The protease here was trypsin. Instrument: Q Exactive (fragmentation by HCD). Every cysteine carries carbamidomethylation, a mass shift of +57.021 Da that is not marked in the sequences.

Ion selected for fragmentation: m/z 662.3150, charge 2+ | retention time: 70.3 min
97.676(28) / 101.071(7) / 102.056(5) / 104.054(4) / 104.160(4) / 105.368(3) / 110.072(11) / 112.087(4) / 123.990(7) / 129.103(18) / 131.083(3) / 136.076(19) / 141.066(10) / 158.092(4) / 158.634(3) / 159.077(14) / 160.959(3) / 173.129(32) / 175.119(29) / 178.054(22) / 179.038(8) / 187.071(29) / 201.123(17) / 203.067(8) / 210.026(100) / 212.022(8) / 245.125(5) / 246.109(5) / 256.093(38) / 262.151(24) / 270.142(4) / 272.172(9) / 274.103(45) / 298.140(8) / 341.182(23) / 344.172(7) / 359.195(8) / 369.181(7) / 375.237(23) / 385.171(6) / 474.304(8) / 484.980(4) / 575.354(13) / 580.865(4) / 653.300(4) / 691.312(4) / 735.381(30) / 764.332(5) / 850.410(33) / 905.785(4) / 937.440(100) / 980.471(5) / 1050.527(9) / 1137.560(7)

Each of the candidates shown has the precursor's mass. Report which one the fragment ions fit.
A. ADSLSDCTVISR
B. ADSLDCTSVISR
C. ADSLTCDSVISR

A fits best. b and y ions matched to peaks: 12 for A, 9 for B and 9 for C.

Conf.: 99%
Peaks accounted for:
  937.44 y8
  274.10 b3
  256.09 b3-H2O
  850.41 y7
  173.13 int. SL-CO
  735.38 y6
  187.07 b2
  175.12 y1
  262.15 y2
  375.24 y3
  201.12 int. SL
  159.08 a2
  575.35 y5
  1050.53 y9
  203.07 int. DS
  474.30 y4
  369.18 b4-H2O
  1137.56 y10
  246.11 a3
  245.13 y2-NH3
  158.09 y1-NH3
  112.09 Imm-R-NH3